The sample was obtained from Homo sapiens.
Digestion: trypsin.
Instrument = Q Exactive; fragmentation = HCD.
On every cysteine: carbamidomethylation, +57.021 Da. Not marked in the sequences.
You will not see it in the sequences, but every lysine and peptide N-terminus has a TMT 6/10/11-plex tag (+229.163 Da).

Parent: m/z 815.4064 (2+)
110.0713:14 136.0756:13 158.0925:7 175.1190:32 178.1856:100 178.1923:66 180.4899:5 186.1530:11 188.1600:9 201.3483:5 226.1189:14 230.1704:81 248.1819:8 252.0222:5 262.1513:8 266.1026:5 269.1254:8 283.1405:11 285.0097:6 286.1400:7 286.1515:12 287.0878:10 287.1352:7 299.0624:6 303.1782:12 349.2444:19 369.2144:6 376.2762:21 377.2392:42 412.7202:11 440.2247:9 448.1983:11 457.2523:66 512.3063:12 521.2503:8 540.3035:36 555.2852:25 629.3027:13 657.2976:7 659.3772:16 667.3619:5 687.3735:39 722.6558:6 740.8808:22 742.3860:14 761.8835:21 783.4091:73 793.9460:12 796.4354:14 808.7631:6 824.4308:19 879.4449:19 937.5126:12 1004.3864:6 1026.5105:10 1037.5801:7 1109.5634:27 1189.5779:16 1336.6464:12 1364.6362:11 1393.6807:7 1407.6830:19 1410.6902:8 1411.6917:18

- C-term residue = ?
  Arginine [R].

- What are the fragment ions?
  {"y1": 175.12, "y2": 303.18, "y4": 521.25, "b1": 377.24, "b2": 540.30, "b3": 687.37, "b4": 824.43, "b5": 937.51, "b7": 1109.56, "b7^2": 555.29, "y1-NH3": 158.09, "y2-NH3": 286.15, "y4-CH4SO": 457.25, "y6-CH4SO": 629.30, "y7-CH4SO": 742.39, "y8-CH4SO": 879.44, "y9-CH4SO": 1026.51, "y10-CH4SO": 1189.58, "a1": 349.24, "a2": 512.31, "a3": 659.38, "a4": 796.44, "p-CH4SO^2": 783.41, "internal LGD": 286.14, "internal YFH": 448.20, "immonium H": 110.07, "immonium Y": 136.08, "intact tag": 230.17}

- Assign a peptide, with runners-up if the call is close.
  FYFHLGDAM(+15.99)QR - 0.99